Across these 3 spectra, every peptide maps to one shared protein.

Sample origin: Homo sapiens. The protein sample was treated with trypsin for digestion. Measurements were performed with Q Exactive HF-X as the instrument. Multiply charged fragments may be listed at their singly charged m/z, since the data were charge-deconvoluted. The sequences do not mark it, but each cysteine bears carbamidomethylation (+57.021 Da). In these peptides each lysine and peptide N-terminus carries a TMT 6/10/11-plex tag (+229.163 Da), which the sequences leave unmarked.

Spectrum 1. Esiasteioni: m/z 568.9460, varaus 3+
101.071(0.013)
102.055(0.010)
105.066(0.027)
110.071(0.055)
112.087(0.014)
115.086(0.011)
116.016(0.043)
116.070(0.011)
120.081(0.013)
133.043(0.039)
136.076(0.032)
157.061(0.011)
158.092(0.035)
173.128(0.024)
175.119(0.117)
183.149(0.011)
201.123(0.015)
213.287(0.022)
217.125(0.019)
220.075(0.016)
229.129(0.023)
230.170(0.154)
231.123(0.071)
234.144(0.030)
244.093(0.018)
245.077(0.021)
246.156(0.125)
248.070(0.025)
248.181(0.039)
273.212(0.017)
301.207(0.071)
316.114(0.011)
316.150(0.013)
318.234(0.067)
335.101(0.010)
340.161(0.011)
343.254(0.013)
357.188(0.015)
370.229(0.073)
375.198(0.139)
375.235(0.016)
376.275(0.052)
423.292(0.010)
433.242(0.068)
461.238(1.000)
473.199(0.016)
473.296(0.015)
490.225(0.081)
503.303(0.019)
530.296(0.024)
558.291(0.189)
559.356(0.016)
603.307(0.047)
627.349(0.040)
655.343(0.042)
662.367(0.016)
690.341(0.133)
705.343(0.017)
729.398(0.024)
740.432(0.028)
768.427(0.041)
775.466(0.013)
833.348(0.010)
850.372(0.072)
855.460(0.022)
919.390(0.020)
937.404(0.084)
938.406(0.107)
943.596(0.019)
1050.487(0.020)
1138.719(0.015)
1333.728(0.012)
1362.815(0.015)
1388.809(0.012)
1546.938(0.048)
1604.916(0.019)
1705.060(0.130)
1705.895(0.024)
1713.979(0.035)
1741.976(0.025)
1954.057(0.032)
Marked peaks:
  175.119 y1 +R
  246.156 y2 +A
  375.198 y3 +E
  490.225 y4 +D
  603.307 y5 +L
  690.341 y6 +S
  850.372 y7 +C
  937.404 y8 +S
  1050.487 y9 +L
  301.207 b1 +A
  461.238 b2 +C
  558.291 b3 +P
  655.343 b4 +P
  768.427 b5 +L
  855.460 b6 +S
  158.092 y1-NH3
  229.129 y2-NH3
  357.188 y3-H2O
  473.199 y4-NH3
  833.348 y7-NH3
  919.390 y8-H2O
  273.212 a1
  433.242 a2
  530.296 a3
  627.349 a4
  740.432 a5
  173.128 internal LS-CO
  201.123 internal LS
  220.075 internal SC-CO
  245.077 internal DE
  248.070 internal SC
  316.114 internal DEA
  316.150 internal SLD
  335.101 internal SCS
  102.055 imm E
  112.087 imm R-NH3
  133.043 imm C(cam)
  230.170 cleaved tag
Suggested sequence: ACPPLSCSLDEAR
Match confidence: 99%

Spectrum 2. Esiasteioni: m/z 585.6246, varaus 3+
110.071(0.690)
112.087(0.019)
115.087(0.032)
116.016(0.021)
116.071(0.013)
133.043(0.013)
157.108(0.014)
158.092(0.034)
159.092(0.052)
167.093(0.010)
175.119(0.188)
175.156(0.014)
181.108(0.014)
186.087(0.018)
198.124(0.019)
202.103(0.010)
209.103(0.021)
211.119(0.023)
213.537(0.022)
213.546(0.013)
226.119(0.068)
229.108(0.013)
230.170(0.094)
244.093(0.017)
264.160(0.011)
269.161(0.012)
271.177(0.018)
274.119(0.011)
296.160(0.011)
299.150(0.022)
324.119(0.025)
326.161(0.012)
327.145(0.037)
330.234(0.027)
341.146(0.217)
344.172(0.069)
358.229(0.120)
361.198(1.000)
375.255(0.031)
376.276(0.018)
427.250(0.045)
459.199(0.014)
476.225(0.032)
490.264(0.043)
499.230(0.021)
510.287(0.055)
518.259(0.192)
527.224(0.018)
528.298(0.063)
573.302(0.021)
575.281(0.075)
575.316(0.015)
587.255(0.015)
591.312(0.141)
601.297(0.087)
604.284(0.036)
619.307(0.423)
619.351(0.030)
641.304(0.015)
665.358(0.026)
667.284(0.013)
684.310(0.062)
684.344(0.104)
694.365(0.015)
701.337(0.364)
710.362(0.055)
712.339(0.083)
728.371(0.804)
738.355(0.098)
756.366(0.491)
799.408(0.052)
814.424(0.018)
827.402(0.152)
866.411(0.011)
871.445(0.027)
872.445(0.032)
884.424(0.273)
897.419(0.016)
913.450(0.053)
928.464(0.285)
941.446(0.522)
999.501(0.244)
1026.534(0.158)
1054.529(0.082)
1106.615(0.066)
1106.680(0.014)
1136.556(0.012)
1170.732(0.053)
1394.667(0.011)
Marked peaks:
  175.119 y1 +R
  361.198 y2 +W
  476.225 y3 +D
  604.284 y4 +Q
  701.337 y5 +P
  814.424 y6 +L
  871.445 y7 +G
  928.464 y8 +G
  999.501 y9 +A
  1136.556 y10 +H
  358.229 b1 +Q
  518.259 b2 +C
  619.307 b3 +T
  756.366 b4 +H
  827.402 b5 +A
  884.424 b6 +G
  941.446 b7 +G
  1054.529 b8 +L
  1394.667 b11 +PQD
  157.108 y1-H2O
  158.092 y1-NH3
  344.172 y2-NH3
  459.199 y3-NH3
  587.255 y4-NH3
  684.310 y5-NH3
  601.297 b3-H2O
  738.355 b4-H2O
  866.411 b6-H2O
  330.234 a1
  490.264 a2
  591.312 a3
  728.371 a4
  799.408 a5
  913.450 a7
  1026.534 a8
  181.108 internal HA-CO
  186.087 internal AGG
  198.124 internal PQ-CO
  209.103 internal HA
  226.119 internal PQ
  244.093 internal QD
  341.146 internal PQD
  527.224 internal PQDW
  110.071 imm H
  112.087 imm R-NH3
  133.043 imm C(cam)
  159.092 imm W
  230.170 cleaved tag
Suggested sequence: QCTHAGGLPQDWR
Match confidence: 99%

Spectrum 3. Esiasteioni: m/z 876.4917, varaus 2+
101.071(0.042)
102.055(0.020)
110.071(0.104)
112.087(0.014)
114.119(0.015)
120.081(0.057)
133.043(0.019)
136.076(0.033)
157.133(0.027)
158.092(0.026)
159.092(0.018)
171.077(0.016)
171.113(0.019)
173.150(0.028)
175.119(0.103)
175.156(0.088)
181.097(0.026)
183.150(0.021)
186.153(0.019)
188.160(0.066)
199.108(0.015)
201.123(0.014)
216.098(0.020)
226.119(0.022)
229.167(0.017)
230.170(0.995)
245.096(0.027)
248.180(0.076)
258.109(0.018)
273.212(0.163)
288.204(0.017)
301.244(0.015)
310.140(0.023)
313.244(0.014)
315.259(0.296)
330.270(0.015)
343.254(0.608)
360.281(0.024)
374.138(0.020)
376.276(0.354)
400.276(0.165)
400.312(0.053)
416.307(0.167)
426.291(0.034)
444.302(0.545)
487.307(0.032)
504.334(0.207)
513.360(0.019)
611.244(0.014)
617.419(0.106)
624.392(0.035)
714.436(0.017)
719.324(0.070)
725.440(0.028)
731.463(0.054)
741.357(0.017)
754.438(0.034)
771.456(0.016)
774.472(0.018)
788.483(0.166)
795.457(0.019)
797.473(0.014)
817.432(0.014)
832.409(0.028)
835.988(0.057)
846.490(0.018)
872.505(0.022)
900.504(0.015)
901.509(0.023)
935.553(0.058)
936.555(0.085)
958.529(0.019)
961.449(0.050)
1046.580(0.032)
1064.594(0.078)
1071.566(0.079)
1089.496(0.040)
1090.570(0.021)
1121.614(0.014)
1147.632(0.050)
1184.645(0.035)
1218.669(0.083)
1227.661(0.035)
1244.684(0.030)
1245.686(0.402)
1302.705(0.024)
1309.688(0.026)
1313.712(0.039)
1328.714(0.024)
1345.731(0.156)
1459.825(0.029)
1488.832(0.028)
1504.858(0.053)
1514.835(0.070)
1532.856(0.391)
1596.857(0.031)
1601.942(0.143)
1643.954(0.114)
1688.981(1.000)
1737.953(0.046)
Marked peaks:
  376.276 y1 +K
  504.334 y2 +Q
  617.419 y3 +L
  731.463 y4 +N
  788.483 y5 +G
  935.553 y6 +F
  1064.594 y7 +E
  343.254 b1 +L
  444.302 b2 +T
  817.432 b5 +PM[Oxidation]E
  487.307 y2-NH3
  714.436 y4-NH3
  771.456 y5-NH3
  1046.580 y7-H2O
  1147.632 y8-CH4SO
  1244.684 y9-CH4SO
  1345.731 y10-CH4SO
  426.291 b2-H2O
  624.392 b4-CH4SO
  900.504 b6-CH4SO
  1071.566 b8-CH4SO
  1184.645 b9-CH4SO
  315.259 a1
  416.307 a2
  513.360 a3
  374.138 internal PM[Oxidation]E
  101.071 imm Q
  102.055 imm E
  120.081 imm F
  230.170 cleaved tag
Suggested sequence: LTPM[Oxidation]EFGNLQK
Match confidence: 99%

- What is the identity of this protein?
  Mucin-5AC (MUC5AC, P98088).